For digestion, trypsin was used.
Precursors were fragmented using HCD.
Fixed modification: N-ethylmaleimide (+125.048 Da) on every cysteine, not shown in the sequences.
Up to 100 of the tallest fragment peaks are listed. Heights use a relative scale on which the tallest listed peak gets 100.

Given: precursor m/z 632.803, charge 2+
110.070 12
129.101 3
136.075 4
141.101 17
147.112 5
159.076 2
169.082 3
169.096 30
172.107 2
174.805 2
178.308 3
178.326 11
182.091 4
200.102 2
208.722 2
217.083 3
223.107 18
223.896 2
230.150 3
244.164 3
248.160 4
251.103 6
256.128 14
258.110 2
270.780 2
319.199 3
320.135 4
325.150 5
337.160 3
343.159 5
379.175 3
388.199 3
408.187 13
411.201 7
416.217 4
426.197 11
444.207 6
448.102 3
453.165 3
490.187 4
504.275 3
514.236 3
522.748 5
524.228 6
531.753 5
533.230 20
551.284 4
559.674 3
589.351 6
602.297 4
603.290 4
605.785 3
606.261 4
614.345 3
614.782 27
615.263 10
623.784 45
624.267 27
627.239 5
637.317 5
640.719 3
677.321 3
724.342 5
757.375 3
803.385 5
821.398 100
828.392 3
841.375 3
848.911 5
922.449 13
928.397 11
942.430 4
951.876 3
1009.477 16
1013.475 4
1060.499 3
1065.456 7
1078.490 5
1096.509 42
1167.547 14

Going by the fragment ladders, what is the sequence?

The precursor at m/z 632.803, charge 2+, has a neutral mass of 1263.591 Da.

The y ladder begins at 19.018 (water plus a proton) and is read from the C-terminus:
y1 147.112: +128.094 = K
y2 248.160: +101.048 = T
y3 319.199: +71.039 = A
y? 637.317: +318.118 = a stretch that the mass alone does not identify
y? 724.342: +87.025 = S
y? 821.398: +97.056 = P
y? 922.449: +101.051 = T
y? 1009.477: +87.028 = S
y? 1096.509: +87.032 = S
y? 1167.547: +71.038 = A
Interval from the last y ion to the full peptide (MH+): 97.05 = P

b series, reading in from the N-terminus, initial value a proton (1.007):
b2 169.096: +168.089 = a mass that would fit A + P
b3 256.128: +87.032 = S
b4 343.159: +87.031 = S
b5 444.207: +101.048 = T

These singly charged ions give only part of the sequence: PASSTPS[318.118 Da]ATK.

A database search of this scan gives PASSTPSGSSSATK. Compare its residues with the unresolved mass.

The gap of 318.118 is GSSS, calculated 318.118.
Calculated mass 1263.594 Da; observed 1263.591 Da.

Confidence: 0.99
Matched peaks: y1-H2O 129.10, a2 141.10, y1 147.11, internal AS 159.08, b2 169.10, y2-H2O 230.15, y2 248.16, b3 256.13, y3 319.20, b4-H2O 325.15, b4 343.16, y9 2+ 411.20, b5-H2O 426.20, b5 444.21, y7 637.32, y8 724.34, y9-H2O 803.39, y9 821.40, b10-H2O 841.38, y10 922.45, b11-H2O 928.40, y11 1009.48, y12-H2O 1078.49, y12 1096.51, y13 1167.55